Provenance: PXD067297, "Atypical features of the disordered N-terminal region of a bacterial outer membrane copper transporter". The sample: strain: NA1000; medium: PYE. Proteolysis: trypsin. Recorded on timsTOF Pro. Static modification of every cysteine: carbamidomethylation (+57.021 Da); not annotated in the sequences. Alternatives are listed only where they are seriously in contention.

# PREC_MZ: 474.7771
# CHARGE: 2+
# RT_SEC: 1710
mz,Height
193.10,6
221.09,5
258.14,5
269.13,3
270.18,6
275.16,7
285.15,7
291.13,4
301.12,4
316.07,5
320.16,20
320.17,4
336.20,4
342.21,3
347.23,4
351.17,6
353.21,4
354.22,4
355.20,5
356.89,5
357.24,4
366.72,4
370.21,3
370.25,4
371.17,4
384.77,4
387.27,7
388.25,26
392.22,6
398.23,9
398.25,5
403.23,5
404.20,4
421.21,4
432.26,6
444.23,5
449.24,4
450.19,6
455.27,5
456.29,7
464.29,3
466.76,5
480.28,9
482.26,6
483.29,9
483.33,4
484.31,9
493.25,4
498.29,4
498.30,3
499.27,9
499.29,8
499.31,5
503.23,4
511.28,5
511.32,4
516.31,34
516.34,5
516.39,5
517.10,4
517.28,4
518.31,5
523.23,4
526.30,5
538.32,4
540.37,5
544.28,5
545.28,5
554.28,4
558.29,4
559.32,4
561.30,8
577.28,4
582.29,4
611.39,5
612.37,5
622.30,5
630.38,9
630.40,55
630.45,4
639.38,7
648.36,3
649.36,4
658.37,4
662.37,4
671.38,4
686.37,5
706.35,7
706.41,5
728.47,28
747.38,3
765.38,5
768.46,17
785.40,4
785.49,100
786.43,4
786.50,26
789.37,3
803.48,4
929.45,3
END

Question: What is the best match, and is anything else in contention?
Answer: YGVLQLQK
Confidence: highly likely, 95%

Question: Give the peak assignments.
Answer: {"785.49": "y7", "516.31": "y4", "728.47": "y6", "388.25": "y3", "320.16": "b3", "768.46": "y7-NH3", "499.29": "y4-NH3", "561.30": "b5", "270.18": "int(GVL)", "221.09": "b2", "544.28": "b5-NH3", "258.14": "y2-NH3", "612.37": "y5-NH3", "785.40": "b7-NH3", "498.30": "y4-H2O", "370.21": "int(QLQ)"}